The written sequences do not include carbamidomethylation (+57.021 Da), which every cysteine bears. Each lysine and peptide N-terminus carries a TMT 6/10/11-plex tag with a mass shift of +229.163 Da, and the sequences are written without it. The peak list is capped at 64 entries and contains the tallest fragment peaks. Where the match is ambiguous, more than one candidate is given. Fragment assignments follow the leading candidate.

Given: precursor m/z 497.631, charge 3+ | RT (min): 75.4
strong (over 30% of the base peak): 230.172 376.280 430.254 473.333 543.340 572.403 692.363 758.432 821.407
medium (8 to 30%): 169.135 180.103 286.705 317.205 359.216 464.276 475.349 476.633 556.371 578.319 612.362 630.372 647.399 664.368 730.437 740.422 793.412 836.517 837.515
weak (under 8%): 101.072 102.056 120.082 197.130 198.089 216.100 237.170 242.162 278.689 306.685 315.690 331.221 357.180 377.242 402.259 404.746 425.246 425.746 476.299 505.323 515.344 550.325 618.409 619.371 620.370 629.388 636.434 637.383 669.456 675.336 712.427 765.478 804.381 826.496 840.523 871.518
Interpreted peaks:
376.280: y1
473.333: y2
237.170: y2^2+
620.370: y3
359.216: b1
430.254: b2
543.340: b3
630.372: b4
758.432: b5
871.518: b6
556.371: y3-CH4SO
669.456: y4-CH4SO
612.362: b4-H2O
740.422: b5-H2O
331.221: a1
402.259: a2
515.344: a3
730.437: a5
476.299: precursor-CH4SO^3+
198.089: SQ-H2O internal
216.100: SQ internal
101.072: imm(Q)
102.056: imm(E)
230.172: whole tag
476.633: precursor-CH4SO^3+ M+1
Top hit: EALSQIM(ox)PK (secure)
Modifications: oxidation on M7
Explained intensity: 55%
Cleavages seen: 8 of 8
Protein: Hut operon positive regulatory protein (Dhaf_3396, B8FPI2)
Position in protein: 84-92
Measured neutral mass: 1489.871 Da

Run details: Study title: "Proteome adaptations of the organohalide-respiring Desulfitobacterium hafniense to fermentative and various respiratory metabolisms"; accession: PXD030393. The analysed material came from Desulfitobacterium hafniense DCB-2. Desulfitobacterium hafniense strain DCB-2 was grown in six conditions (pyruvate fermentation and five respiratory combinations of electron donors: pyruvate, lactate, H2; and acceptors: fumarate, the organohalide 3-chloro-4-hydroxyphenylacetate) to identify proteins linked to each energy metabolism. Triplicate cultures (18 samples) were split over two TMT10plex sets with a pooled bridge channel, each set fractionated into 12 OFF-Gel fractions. Conditions of this sample: strain: DCB-2; material: cells; extract: OFF-Gel peptide fraction; fraction: 07. Proteolysis: trypsin. The mass spectrometer used was Orbitrap Fusion Lumos, with HCD as the fragmentation method.